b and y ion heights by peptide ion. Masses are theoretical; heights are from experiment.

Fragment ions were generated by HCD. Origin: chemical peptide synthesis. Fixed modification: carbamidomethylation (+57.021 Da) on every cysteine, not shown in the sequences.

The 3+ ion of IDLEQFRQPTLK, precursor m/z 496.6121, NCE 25
147.113 <20>(y1)  229.118 <110>(b2)  458.297 <10>(y4)  509.296 <50>(y8++)  573.817 <100>(y9++)  630.359 <590>(y10++)  687.872 <1000>(y11++)

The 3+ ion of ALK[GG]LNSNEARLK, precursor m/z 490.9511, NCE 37
147.113 <210>(y1)  185.128 <250>(b2)  244.171 <30>(y4++)  260.197 <110>(y2)  308.692 <30>(y5++)  365.714 <40>(y6++)  409.230 <130>(y7++)  416.298 <170>(y3)  427.266 <450>(b3)  466.251 <160>(y8++)
487.335 <1000>(y4)  522.793 <270>(y9++)  528.278 <20>(b9++)  540.350 <110>(b4)  616.378 <820>(y5)  643.862 <240>(y10++)  700.404 <50>(y11++)  730.421 <500>(y6)  817.453 <720>(y7)  931.496 <960>(y8)
1044.580 <470>(y9)  1055.548 <90>(b9)

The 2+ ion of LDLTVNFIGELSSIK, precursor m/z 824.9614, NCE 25
147.113 <50>(y1)  229.118 <110>(b2)  260.197 <20>(y2)  342.202 <120>(b3)  347.229 <80>(y3)  434.261 <130>(y4)  443.250 <200>(b4)  542.318 <130>(b5)  547.345 <80>(y5)  603.840 <20>(y11++)
654.364 <20>(y12++)  656.361 <60>(b6)  676.388 <60>(y6)  710.906 <150>(y13++)  733.409 <570>(y7)  803.430 <90>(b7)  846.493 <420>(y8)  916.514 <60>(b8)  993.562 <310>(y9)  1102.578 <20>(b10)
1107.604 <1000>(y10)  1206.673 <380>(y11)  1215.662 <20>(b11)  1302.694 <10>(b12)  1307.721 <260>(y12)  1420.805 <40>(y13)  1535.832 <20>(y14)

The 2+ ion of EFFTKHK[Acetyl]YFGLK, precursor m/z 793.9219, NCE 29
147.113 <350>(y1)  260.197 <120>(y2)  277.118 <550>(b2)  317.218 <460>(y3)  424.187 <170>(b3)  464.287 <320>(y4)  467.761 <40>(y7++)  525.234 <100>(b4)  531.808 <190>(y8++)  582.332 <260>(y9++)
627.350 <460>(y5)  635.816 <30>(b9++)  655.866 <550>(y10++)  664.327 <30>(b10++)  720.869 <100>(b11++)  729.401 <210>(y11++)  790.388 <30>(b6)  797.456 <410>(y6)  934.515 <1000>(y7)  960.494 <160>(b7)
1062.609 <280>(y8)  1123.557 <100>(b8)  1163.657 <320>(y9)  1270.625 <100>(b9)  1310.726 <180>(y10)  1327.647 <30>(b10)  1440.731 <40>(b11)

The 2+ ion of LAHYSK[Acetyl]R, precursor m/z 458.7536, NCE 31
175.119 <200>(y1)  185.128 <460>(b2)  322.187 <140>(b3)  345.224 <60>(y2)  366.693 <1000>(y5++)  402.212 <200>(y6++)  432.257 <390>(y3)  485.251 <90>(b4)  595.320 <830>(y4)  732.379 <230>(y5)

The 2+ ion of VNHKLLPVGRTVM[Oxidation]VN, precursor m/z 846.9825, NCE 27
133.061 <50>(y1)  214.119 <20>(b2)  351.178 <280>(b3)  379.165 <40>(y3)  479.272 <260>(b4)  592.357 <450>(b5)  671.897 <100>(y12++)  705.441 <670>(b6)  731.422 <170>(b13++)  740.427 <290>(y13++)
780.956 <240>(b14++)  792.403 <60>(y7)  797.448 <60>(y14++)  901.562 <40>(b8)  988.524 <1000>(y9)  1101.609 <370>(y10)  1214.693 <380>(y11)  1342.787 <120>(y12)

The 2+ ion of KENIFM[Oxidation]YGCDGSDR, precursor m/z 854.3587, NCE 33
175.119 <511>(y1)  258.145 <189>(b2)  372.188 <144>(b3)  434.199 <1000>(y4)  485.272 <256>(b4)  549.226 <89>(y5)  612.226 <44>(y10++)  632.340 <178>(b5)  709.257 <67>(y6)  766.278 <600>(y7)
779.376 <78>(b6)  929.342 <700>(y8)  1076.377 <322>(y9)  1223.446 <467>(y10)  1274.518 <78>(b10)  1336.530 <56>(y11)  1450.573 <122>(y12)  1579.615 <78>(y13)